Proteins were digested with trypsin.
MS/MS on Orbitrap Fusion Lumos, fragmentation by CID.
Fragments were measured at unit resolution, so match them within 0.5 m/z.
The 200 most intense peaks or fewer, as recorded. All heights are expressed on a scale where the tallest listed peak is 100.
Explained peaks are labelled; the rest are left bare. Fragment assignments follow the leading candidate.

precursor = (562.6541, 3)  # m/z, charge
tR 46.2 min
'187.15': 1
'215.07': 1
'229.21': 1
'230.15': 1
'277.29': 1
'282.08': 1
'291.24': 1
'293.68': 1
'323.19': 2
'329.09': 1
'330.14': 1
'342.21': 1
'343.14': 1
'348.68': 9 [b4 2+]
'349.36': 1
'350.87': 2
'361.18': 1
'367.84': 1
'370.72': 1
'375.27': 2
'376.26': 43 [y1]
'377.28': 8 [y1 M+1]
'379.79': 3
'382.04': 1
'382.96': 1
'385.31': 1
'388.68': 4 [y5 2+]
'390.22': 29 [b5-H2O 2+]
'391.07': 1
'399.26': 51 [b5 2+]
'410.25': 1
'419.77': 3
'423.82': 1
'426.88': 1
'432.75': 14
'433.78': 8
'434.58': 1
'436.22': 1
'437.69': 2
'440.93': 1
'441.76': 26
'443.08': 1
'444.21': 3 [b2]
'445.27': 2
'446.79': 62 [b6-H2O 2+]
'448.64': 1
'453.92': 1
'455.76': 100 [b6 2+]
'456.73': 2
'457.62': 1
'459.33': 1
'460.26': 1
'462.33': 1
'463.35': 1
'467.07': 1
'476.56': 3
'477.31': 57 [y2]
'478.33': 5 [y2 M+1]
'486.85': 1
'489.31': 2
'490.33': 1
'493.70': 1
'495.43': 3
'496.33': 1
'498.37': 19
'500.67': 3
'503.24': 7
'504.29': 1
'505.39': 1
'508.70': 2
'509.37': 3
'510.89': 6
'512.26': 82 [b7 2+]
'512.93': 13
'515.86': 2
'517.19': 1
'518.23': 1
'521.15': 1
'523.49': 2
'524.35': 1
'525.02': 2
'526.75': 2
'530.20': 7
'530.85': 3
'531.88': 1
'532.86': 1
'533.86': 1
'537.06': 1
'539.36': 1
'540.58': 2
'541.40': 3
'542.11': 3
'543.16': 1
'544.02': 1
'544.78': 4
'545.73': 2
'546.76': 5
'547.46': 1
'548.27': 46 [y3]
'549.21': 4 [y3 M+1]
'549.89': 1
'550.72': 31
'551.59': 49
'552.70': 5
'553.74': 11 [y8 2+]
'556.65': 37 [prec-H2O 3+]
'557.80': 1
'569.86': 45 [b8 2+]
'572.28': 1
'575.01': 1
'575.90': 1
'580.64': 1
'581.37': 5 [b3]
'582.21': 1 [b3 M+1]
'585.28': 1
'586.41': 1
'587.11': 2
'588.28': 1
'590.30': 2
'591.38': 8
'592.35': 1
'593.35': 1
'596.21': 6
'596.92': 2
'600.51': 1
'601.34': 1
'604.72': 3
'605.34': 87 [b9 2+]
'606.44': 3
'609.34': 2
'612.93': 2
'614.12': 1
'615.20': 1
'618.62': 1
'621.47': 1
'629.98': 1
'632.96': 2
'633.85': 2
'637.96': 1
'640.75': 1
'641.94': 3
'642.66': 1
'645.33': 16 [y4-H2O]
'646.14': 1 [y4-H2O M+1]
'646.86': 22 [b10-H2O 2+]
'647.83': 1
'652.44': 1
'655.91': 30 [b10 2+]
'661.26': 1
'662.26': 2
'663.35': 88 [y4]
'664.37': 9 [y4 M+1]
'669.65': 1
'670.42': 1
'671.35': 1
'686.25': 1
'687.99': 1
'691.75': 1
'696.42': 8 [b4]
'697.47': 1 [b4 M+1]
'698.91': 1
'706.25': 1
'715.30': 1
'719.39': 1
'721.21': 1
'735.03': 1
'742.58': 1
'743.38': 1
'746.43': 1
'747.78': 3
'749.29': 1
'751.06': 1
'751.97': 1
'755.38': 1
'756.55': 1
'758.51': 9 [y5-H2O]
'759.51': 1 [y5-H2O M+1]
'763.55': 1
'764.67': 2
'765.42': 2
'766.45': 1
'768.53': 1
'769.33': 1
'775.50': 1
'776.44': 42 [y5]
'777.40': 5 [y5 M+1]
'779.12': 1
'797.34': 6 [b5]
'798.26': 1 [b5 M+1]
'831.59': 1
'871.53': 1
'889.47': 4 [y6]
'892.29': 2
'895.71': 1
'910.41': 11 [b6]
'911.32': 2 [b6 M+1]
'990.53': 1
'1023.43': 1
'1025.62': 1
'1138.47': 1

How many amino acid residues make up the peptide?
11 residues in total.

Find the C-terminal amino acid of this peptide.
Lysine, written K.

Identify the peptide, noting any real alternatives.
(+229.16)-VDHDTIIDATK(+229.16)
Probability correct: 0.99

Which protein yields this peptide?
Histone-lysine N-methyltransferase SETD1A (SETD1A, O15047), residues 1627 to 1637 (not unique: other genes encoding it, 1).

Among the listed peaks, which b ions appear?
b2, b3, b4, b5, b6, b7, b8, b9 and b10.